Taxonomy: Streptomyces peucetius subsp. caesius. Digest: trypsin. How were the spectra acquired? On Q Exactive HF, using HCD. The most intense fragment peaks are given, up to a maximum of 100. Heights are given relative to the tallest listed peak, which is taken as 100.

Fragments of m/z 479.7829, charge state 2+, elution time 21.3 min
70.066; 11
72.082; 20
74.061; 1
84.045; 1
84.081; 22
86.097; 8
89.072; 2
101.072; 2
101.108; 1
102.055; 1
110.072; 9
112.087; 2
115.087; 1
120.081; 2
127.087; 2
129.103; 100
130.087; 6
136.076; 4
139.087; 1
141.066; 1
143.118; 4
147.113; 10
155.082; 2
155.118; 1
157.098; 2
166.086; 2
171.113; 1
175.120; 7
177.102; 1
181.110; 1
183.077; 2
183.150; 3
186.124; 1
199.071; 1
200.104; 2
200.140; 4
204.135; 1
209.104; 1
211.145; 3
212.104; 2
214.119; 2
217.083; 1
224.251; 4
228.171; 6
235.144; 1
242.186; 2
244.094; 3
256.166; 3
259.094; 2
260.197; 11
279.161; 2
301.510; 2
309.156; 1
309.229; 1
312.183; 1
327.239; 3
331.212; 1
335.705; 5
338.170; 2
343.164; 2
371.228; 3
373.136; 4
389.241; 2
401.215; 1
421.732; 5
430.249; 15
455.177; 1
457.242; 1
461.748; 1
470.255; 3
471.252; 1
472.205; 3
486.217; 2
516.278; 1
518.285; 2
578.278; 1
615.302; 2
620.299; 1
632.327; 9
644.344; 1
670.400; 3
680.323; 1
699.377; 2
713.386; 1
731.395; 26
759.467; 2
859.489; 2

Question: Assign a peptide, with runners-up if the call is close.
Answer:
1. VKVNEELK | 99%

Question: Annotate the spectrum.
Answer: 129.10 = y1-H2O, 731.40 = y6, 84.08 = immonium K-NH3, 72.08 = immonium V, 430.25 = y7 2+, 260.20 = y2, 147.11 = y1, 632.33 = y5, 86.10 = immonium L/I, 228.17 = b2, 130.09 = y1-NH3, 421.73 = y7-NH3 2+, 373.14 = NEE internal, 472.21 = VNEE internal, 327.24 = b3, 371.23 = y3-H2O, 211.15 = b2-NH3, 389.24 = y3, 518.29 = y4, 859.49 = y7, 343.16 = VNE internal, 242.19 = y2-H2O, 486.22 = NEEL internal, 615.30 = y5-NH3, 102.06 = immonium E, 101.11 = immonium K, 309.23 = b3-H2O, 84.05 = immonium E-H2O, 713.39 = y6-H2O